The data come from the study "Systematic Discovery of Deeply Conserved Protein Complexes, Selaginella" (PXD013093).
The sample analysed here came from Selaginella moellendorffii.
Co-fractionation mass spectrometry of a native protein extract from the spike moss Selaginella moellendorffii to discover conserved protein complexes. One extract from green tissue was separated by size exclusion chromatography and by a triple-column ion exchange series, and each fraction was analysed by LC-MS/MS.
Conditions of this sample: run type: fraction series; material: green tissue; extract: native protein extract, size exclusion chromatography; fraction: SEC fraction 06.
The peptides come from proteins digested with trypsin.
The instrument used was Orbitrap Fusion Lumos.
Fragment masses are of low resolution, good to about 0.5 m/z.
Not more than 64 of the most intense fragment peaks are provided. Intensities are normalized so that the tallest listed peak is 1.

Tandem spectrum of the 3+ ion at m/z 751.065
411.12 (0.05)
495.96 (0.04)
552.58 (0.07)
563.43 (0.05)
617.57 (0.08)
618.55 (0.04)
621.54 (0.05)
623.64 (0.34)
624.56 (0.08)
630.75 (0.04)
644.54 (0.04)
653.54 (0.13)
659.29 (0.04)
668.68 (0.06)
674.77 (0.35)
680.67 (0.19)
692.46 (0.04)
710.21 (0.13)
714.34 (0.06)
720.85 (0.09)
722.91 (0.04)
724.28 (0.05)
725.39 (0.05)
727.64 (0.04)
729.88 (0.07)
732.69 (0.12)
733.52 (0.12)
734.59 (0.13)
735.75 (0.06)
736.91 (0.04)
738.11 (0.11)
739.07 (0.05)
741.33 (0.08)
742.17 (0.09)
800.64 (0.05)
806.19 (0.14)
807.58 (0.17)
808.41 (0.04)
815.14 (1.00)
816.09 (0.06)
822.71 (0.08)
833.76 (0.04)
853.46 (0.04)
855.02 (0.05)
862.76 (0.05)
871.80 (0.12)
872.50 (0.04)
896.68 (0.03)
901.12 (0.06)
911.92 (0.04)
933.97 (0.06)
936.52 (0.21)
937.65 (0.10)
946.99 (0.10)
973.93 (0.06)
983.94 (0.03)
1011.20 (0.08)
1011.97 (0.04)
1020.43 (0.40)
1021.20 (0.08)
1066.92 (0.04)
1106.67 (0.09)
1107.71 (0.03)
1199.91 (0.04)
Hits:
- VLPSIIPILAQGLEDEDDGTR, probability 99%
PTMs: none | Intensity explained: 53% | Backbone bonds with an ion: 11 of 20 | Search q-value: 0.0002 | Observed mass: 2250.173 Da | Stretches of unproven order: V1-L2, P3-I5, A10-Q11, G12-L13, D17-R21
Peaks accounted for: [(563.43, "y(5)"), (692.46, "y(6)"), (807.58, "y(7)"), (936.52, "y(8)"), (1106.67, "y(10)"), (653.54, "y(12)²⁺"), (710.21, "y(13)²⁺"), (815.14, "y(15)²⁺"), (871.80, "y(16)²⁺"), (1020.43, "y(19)²⁺"), (623.64, "b(6)"), (720.85, "b(7)"), (833.76, "b(8)"), (946.99, "b(9)"), (806.19, "y(15)-H2O²⁺"), (1011.20, "y(19)-H2O²⁺"), (624.56, "b(6) iso1"), (808.41, "y(7) iso1"), (937.65, "y(8) iso1"), (1107.71, "y(10) iso1")]